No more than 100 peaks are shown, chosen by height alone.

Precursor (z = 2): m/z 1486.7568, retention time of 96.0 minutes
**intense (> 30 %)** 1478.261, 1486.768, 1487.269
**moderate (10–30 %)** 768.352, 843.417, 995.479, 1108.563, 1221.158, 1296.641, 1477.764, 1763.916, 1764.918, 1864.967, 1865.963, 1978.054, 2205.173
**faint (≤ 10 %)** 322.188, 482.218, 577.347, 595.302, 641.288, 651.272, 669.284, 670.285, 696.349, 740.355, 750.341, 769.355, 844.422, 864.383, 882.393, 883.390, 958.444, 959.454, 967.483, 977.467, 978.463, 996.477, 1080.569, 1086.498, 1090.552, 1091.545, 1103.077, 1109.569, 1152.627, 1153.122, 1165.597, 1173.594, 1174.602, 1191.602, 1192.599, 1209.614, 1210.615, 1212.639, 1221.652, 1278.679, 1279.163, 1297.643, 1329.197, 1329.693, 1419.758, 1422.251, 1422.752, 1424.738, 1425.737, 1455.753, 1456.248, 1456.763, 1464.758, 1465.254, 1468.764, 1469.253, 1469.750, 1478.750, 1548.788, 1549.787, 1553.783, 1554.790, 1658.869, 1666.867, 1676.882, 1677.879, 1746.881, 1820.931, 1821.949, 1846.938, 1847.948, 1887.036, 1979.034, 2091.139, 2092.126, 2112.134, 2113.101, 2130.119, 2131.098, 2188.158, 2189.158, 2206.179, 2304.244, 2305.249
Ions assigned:
322.188	y2 +FR
482.218	y3 +C(cam)
595.302	y4 +L
696.349	y5 +T
843.417	y6 +F
958.444	y7 +N(deam)
1086.498	y8 +Q
1296.641	y10 +PL
1424.738	y11 +K
1553.783	y12 +E
1666.867	y13 +L
1763.916	y14 +P
1864.967	y15 +T
1978.054	y16 +I
2091.139	y17 +L
2205.173	y18 +N
2304.244	y19 +V
1152.627	y19++
1221.158	y20++ +H
1278.679	y21++ +D
1329.197	y22++ +T
1422.251	y24++ +SV
669.284	b6
768.352	b7 +V
882.393	b8 +N
995.479	b9 +L
1108.563	b10 +I
1209.614	b11 +T
1419.758	b13 +PL
1548.788	b14 +E
1676.882	b15 +K
1887.036	b17 +PL
2130.119	b19 +QN(deam)
1746.881	y14-NH3
1846.938	y15-H2O
2188.158	y18-NH3
1212.639	y20-NH3++
651.272	b6-H2O
750.341	b7-H2O
864.383	b8-H2O
977.467	b9-H2O
1090.552	b10-H2O
1191.602	b11-H2O
1658.869	b15-H2O
2113.101	b19-NH3
641.288	a6
740.355	a7
967.483	a9
1080.569	a10
1477.764	prec-H2O++
1486.768	prec++
670.285	b6 13C
769.355	b7 13C
844.422	y6 13C
883.390	b8 13C
959.454	y7 13C
978.463	b9-H2O 13C
996.477	b9 13C
1091.545	b10-H2O 13C
1109.569	b10 13C
1153.122	y19++ 13C
1192.599	b11-H2O 13C
1210.615	b11 13C
1221.652	y20++ 13C
1297.643	y10 13C
1329.693	y22++ 13C
1422.752	y24++ 13C
1425.737	y11 13C
1478.261	prec-H2O++ 13C
1478.750	prec-H2O++ 13C2
1487.269	prec++ 13C
1549.787	b14 13C
1554.790	y12 13C
1677.879	b15 13C
1764.918	y14 13C
1847.948	y15-H2O 13C
1865.963	y15 13C
2092.126	y17 13C
2189.158	y18-NH3 13C
2206.179	y18 13C
2305.249	y19 13C
Proposed peptide: ESVTDHVNLITPLEKPLQN(deam)FTLC(cam)FR 99%
Mods: deamidation on N19 and carbamidomethylation on C23 | Formula: C133H210N34O41S | Theoretical neutral mass: 2971.5113 Da | Bonds covered: 21 of 24 | Species: Homo sapiens | Observed mass: 2971.499 Da

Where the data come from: Sample: Homo sapiens. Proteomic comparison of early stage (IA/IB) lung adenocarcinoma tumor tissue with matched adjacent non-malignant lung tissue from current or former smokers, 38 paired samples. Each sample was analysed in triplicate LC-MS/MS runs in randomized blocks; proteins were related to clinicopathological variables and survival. The sample: material: lung tissue; clinical group: lung adenocarcinoma tumor; method: nanoLC-MS/MS, Q Exactive Plus, data-dependent, label-free. Enzyme used for proteolysis: trypsin. How were the ions fragmented? By HCD.